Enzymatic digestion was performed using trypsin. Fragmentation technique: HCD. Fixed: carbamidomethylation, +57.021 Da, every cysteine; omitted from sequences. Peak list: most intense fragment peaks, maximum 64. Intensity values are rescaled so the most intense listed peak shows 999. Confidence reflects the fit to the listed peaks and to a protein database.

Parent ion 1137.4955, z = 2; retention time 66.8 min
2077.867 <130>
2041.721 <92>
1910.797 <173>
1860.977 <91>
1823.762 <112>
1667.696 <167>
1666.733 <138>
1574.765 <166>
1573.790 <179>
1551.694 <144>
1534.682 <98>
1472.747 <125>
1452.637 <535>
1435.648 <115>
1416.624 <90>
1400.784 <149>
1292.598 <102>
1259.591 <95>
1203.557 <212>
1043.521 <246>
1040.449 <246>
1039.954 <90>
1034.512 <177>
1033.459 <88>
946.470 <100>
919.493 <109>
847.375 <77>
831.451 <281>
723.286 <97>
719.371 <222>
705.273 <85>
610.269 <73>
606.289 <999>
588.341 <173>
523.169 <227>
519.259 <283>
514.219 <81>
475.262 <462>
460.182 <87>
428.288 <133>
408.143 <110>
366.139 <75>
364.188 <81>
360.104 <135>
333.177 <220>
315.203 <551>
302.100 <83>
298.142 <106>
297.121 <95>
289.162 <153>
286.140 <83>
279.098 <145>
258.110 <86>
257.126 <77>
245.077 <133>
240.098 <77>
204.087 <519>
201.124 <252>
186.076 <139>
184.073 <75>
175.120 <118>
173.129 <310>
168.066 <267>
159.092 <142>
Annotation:
159.092,W immonium
173.129,a2
201.124,b2
333.177,y3
360.104,internal DED
364.188,b3
408.143,internal YDE
460.182,internal SWGE
519.259,y4
523.169,internal YDED
606.289,y5
705.273,b6-H2O
719.371,y6
723.286,b6
919.493,y8
1034.512,y9
1292.598,y11
1452.637,y12
1534.682,y13-NH3
1551.694,y13
1666.733,y14
1910.797,y16
Potential peptides: {"SLYDEDVCEEDSLISWGEK": "99%"}
PTMs: only the fixed ones; Molecular formula: C97H144N22O39S; Calculated mass: 2272.9682 Da; Intensity explained: 42%; Bonds covered: 12 of 18; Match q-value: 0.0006; Order not fixed by the main ion series: S1-L2, D4-E5, S12-L13, G17-K19